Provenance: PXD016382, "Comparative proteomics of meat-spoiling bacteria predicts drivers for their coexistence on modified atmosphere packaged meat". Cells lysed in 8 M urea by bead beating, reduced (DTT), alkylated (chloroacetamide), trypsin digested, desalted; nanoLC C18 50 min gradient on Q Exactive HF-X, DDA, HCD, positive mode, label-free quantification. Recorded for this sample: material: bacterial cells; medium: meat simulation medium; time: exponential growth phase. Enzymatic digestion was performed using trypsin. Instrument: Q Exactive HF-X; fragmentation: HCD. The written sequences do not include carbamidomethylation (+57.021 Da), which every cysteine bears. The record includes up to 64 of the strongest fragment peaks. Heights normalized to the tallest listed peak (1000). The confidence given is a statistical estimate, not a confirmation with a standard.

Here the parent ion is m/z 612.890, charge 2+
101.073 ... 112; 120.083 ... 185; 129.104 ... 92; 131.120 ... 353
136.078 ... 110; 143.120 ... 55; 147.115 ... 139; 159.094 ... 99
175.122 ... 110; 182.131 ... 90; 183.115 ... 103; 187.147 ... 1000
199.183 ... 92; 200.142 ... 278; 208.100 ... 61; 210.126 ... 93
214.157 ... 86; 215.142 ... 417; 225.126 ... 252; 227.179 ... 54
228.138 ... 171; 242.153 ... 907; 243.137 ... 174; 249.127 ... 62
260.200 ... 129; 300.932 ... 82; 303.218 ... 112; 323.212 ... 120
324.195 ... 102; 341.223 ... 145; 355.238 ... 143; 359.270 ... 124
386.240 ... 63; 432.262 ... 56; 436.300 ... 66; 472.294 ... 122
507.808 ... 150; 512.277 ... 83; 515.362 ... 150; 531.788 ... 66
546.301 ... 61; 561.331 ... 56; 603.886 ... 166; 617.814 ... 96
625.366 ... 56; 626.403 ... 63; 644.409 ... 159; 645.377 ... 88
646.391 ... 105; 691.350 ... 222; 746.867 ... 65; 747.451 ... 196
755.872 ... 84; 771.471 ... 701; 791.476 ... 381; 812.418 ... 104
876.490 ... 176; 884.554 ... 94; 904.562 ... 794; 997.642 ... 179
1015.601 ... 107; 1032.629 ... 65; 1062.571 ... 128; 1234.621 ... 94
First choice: QVLIPLTAELK
Match probability: 99%
Mods: none
Chemical formula: C57H101N13O16
Observed mass: 1223.765 Da
Order not fixed by the main ion series: Q1-V2, P5-L6, T7-E9
Peak identities: y7 (771.471); a2 (200.142); y9 (997.642); b2 (228.138); parent-H2O 2+ (603.886); b3 (341.223); y1 (147.115); y2 (260.200); b3-H2O (323.212); a1 (101.073); b3-NH3 (324.195); y8 (884.554); b2-H2O (210.126); y1-H2O (129.104); internal PLTAE (512.277); b4-H2O (436.300); y7 2+ (386.240); y5 (561.331); internal PLTAEL (625.366)
Probable second peptide in the scan: TIIEFGDWETTLEKR, charge 3, m/z 613.32; its peaks: y1 (175.122); b2 (215.142); y2 (303.218); y3 (432.262); y7 (876.490); y8 (1062.571); y10 (1234.621)